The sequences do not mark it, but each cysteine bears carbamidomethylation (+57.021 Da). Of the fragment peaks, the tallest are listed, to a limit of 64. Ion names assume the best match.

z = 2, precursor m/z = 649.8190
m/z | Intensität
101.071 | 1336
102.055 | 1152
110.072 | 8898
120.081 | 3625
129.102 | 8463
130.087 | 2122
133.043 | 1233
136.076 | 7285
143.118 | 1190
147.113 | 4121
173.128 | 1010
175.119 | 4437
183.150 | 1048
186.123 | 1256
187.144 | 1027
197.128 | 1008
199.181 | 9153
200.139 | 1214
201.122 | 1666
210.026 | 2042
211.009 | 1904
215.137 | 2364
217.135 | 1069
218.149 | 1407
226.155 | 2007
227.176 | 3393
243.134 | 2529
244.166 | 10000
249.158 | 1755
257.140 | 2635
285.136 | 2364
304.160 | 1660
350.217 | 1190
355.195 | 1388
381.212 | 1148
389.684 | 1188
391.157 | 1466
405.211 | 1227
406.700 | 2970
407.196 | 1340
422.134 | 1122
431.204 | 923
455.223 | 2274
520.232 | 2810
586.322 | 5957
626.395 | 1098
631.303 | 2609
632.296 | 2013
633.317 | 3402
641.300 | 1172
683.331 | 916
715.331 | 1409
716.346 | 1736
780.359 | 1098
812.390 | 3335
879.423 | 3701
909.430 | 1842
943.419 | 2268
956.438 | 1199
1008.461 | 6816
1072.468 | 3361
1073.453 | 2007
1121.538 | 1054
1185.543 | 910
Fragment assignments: [(175.119, "y1 +R"), (304.160, "y2 +E"), (520.232, "y4 +SE"), (633.317, "y5 +I"), (780.359, "y6 +M[Oxidation]"), (943.419, "y7 +Y"), (1072.468, "y8 +E"), (1185.543, "y9 +I"), (227.176, "b2 +II"), (879.423, "y7-64"), (1008.461, "y8-64"), (199.181, "a2"), (641.300, "prec-17(2+)"), (102.055, "E immonium"), (136.076, "Y immonium")]
Peptide: IIEYM[Oxidation]ISEER
How sure: almost certain, 99%
PTMs: oxidation on M5
Molecular formula: C56H91N13O20S
Calculated mass: 1297.6224 Da
Precursor error: +0.8 ppm
Backbone bonds with an ion: 8 of 9
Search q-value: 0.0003
Protein: Formimidoyltransferase-cyclodeaminase (DPMN_065497, A0A9D3YTN5)
Position in protein: 321-330
Measured neutral mass: 1297.623 Da
Residues the ladder does not order: S7-E8

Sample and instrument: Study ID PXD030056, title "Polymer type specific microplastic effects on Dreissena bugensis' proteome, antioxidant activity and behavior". organism=Dreissena rostriformis bugensis. Recorded for this sample: material: digestive gland. Cleaved with trypsin. Instrument used: Q Exactive HF-X.